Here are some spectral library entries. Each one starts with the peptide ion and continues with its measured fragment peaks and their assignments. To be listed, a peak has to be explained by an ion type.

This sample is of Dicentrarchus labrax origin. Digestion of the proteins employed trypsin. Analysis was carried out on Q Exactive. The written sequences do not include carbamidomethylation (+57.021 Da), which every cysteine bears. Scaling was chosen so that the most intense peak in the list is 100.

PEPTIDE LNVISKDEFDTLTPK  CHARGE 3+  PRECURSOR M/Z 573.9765
120.081: I = 100 immonium F,
129.102: I = 76 y1-H2O,
228.134: I = 62 b2,
244.165: I = 59 y2,
147.113: I = 25 y1,
1065.508: I = 21 y9,
226.155: I = 21 y2-H2O,
211.108: I = 19 b2-NH3,
130.086: I = 16 y1-NH3,
640.822: I = 15 y11^2,
200.139: I = 12 a2,
327.203: I = 11 b3,
345.213: I = 10 y3,
674.373: I = 10 y6,
1280.640: I = 10 y11,
559.345: I = 10 y5
ID confidence: 0.99

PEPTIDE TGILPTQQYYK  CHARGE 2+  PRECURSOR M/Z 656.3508
927.456: I = 100 y7,
272.160: I = 93 b3,
129.102: I = 24 y1-H2O,
464.232: I = 21 y7^2,
136.076: I = 20 immonium Y,
159.076: I = 19 b2,
618.288: I = 17 int(PTQQY),
455.223: I = 16 y7-H2O^2,
147.112: I = 16 y1,
1040.542: I = 16 y8,
101.071: I = 16 immonium Q,
830.402: I = 12 y6,
130.086: I = 11 y1-NH3,
601.296: I = 10 y4,
244.166: I = 9 a3,
309.156: I = 9 int(PTQ-H2O),
781.348: I = 8 int(PTQQYY),
310.176: I = 7 y2,
327.165: I = 7 int(PTQ),
473.238: I = 6 y3
ID confidence: 0.99

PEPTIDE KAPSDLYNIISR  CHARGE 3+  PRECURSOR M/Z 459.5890
136.076: I = 100 immonium Y,
375.235: I = 46 y3,
602.362: I = 40 y5,
175.119: I = 29 y1,
262.151: I = 23 y2,
612.334: I = 21 b6,
488.320: I = 20 y4,
499.252: I = 19 b5,
300.119: I = 19 int(PSD),
413.203: I = 18 int(PSDL),
585.334: I = 17 y5-NH3,
200.139: I = 13 b2,
183.113: I = 11 b2-NH3,
228.134: I = 10 int(NI),
245.124: I = 10 y2-NH3,
748.401: I = 9 y6-NH3,
201.123: I = 9 int(IS),
889.437: I = 8 b8,
584.340: I = 8 a6,
158.092: I = 7 y1-NH3,
775.398: I = 7 b7,
765.424: I = 6 y6,
595.309: I = 6 b6-NH3,
278.113: I = 5 int(YN)
ID confidence: 0.99

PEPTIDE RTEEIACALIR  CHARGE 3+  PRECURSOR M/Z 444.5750
516.241: I = 100 b4,
632.354: I = 60 y5,
472.324: I = 48 y4,
629.324: I = 47 b5,
703.390: I = 31 y6,
401.286: I = 25 y3,
175.119: I = 24 y1,
700.361: I = 23 b6,
133.043: I = 18 immonium C(cam),
488.246: I = 17 a4,
288.203: I = 14 y2,
387.198: I = 13 b3,
601.329: I = 13 a5,
672.367: I = 12 a6,
345.158: I = 9 int(IAC),
232.075: I = 8 int(AC),
204.080: I = 7 int(AC-CO),
271.176: I = 7 y2-NH3,
102.055: I = 6 immonium E,
316.681: I = 5 y5^2,
615.327: I = 4 y5-NH3
ID confidence: 0.99